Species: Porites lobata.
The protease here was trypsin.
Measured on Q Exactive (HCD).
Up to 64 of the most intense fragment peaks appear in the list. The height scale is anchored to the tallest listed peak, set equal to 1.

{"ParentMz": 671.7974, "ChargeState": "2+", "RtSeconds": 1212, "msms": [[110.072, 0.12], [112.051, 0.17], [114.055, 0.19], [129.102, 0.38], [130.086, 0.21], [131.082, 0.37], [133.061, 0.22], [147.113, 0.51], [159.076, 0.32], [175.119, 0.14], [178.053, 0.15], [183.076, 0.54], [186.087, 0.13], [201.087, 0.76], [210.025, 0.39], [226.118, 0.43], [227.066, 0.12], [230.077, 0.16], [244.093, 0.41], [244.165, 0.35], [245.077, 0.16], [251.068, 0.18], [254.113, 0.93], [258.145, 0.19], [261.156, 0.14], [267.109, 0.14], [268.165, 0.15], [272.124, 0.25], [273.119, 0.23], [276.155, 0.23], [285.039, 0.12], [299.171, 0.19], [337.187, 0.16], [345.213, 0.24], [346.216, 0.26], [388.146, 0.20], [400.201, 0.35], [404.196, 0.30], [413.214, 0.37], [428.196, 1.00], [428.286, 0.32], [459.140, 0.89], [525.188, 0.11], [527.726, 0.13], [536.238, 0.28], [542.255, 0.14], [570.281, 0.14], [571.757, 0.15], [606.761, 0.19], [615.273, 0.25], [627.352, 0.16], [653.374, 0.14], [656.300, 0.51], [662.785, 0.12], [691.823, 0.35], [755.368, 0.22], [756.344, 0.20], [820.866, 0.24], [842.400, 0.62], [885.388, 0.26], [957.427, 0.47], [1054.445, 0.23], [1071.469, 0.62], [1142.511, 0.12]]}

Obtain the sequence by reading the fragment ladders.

Converting the precursor at m/z 671.7974 (2+) to neutral mass gives 1341.580 Da.

y series read C-terminus first; origin at water plus a proton (19.018):
y1 147.113: +128.095 = K
y2 276.155: +129.042 = E
y3 413.214: +137.059 = H
y4 542.255: +129.041 = E
y5 656.300: +114.045 = N
y6 755.368: +99.068 = V
y7 842.400: +87.032 = S
y8 957.427: +115.027 = D
y9 1071.469: +114.042 = N
y10 1142.511: +71.042 = A
Delta (MH+ - last y): 200.08 = a mass that would fit A + E

b ladder as read from the N-terminus, with a proton (1.007) as the base:
b1 114.055: +113.048 = A with the terminal +42.01
b2 201.087: +87.032 = S
b3 272.124: +71.037 = A

The match is [Acetyl]-ASANDSVNEHEK (calculated mass 1341.580 Da).

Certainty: confident, 99%
Peak assignments: b(3)-H2O+ (254.113) | b(2)+ (201.087) | y(7)+ (842.400) | y(9)+ (1071.469) | b(2)-H2O+ (183.076) | y(1)+ (147.113) | y(5)+ (656.300) | y(8)+ (957.427) | int NE (244.093) | y(1)-H2O+ (129.102) | int SA-CO (131.082) | y(3)+ (413.214) | int SA (159.076) | y(9)++ (536.238) | y(11)++ (615.273) | b(3)+ (272.124) | y(9)-NH3+ (1054.445) | int SAN (273.119) | y(2)+ (276.155) | y(6)+ (755.368) | y(1)-NH3+ (130.086) | int SAND (388.146) | y(11)-NH3++ (606.761) | y(2)-H2O+ (258.145) | b(1)+ (114.055) | int ND (230.077) | y(10)++ (571.757) | int EH (267.109) | y(4)+ (542.255) | int AN (186.087) | y(9)-NH3++ (527.726) | precursor-H2O++ (662.785) | imm. H (110.072) | y(10)+ (1142.511)